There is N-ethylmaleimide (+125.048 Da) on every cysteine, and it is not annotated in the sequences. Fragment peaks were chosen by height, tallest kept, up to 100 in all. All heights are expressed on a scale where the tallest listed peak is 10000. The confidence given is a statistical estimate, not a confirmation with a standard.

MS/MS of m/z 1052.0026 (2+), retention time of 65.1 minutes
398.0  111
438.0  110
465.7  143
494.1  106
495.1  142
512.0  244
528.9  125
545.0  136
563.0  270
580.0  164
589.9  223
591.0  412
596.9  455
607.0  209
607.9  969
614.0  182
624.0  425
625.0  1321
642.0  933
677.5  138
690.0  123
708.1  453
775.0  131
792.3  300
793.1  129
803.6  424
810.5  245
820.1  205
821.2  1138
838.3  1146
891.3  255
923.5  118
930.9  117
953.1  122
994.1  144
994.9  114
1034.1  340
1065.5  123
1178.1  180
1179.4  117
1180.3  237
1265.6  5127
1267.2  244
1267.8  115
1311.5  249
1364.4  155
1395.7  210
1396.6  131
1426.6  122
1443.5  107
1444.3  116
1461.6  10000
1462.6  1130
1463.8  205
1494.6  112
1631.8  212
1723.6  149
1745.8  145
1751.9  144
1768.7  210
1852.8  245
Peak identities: y13 at 1461.6, y11 at 1265.6, b6-NH3 at 625.0, b8 at 838.3, b8-NH3 at 821.2, y13 13C at 1462.6, b6 at 642.0, y7 at 792.3, y8 at 891.3, b12 at 1311.5, a8 at 810.5, b5-NH3 at 512.0, y15 at 1631.8, b16 at 1768.7, y7 13C at 793.1, b13 at 1426.6
Best candidate: NQDNGIPVPNYVDENVSTK
Estimated confidence: 0.99
Other contenders: nothing close
Elemental formula: C89H139N25O34 | Error: -0.5 ppm | Intensity explained: 71% | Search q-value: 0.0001

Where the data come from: Digested with trypsin. Acquisition details: instrument Orbitrap Fusion Lumos, fragmentation CID. Fragment masses are of low resolution, good to about 0.5 m/z.